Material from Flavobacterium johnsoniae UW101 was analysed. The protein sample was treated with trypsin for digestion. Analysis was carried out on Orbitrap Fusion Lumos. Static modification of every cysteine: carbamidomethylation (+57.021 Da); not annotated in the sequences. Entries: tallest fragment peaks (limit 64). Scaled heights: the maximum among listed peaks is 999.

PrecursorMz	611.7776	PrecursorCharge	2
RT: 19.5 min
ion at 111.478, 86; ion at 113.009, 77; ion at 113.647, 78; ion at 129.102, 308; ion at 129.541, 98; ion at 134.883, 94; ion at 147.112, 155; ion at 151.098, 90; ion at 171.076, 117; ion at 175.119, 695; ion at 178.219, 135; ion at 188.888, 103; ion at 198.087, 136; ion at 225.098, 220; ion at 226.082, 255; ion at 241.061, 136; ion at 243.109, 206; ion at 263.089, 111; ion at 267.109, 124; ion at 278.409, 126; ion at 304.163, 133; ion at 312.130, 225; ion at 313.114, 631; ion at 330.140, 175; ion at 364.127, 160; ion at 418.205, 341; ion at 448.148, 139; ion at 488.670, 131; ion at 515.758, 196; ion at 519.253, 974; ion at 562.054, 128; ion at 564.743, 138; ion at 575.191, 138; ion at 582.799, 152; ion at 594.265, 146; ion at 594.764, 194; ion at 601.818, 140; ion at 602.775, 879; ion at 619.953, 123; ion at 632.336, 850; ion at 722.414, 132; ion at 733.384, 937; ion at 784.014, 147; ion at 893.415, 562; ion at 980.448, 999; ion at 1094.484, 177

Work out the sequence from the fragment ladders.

A precursor at m/z 611.7776 with charge 2+ means a neutral mass of 1221.541 Da.

y ions, from the C-terminus, starting at water plus a proton (19.018):
y1 175.119: +156.101 = R
y2 304.163: +129.044 = E
y3 418.205: +114.042 = N
y4 519.253: +101.048 = T
y5 632.336: +113.083 = L/I
y6 733.384: +101.048 = T
y7 893.415: +160.031 = C(+57.02)
y8 980.448: +87.033 = S
y9 1094.484: +114.036 = N
Step from the final y ion to the whole peptide (MH+): 128.06 = Q

b-ion series, N-terminus onward, starting at 1.007 (a proton):
b2 243.109: +242.102 = a gap that could be N + Q
b3 330.140: +87.031 = S

It matches QNSCTLTNER, which is 1221.541 Da by calculation. The steps do not tell L from I, so the letters chosen there are not shown by the ladders.

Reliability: 99%
Labelled peaks:
m/z 175.119: y1
m/z 225.098: b2-H2O
m/z 226.082: b2-NH3
m/z 243.109: b2
m/z 304.163: y2
m/z 312.130: b3-H2O
m/z 313.114: b3-NH3
m/z 330.140: b3
m/z 418.205: y3
m/z 519.253: y4
m/z 602.775: p-H2O 2+
m/z 632.336: y5
m/z 733.384: y6
m/z 893.415: y7
m/z 980.448: y8
m/z 1094.484: y9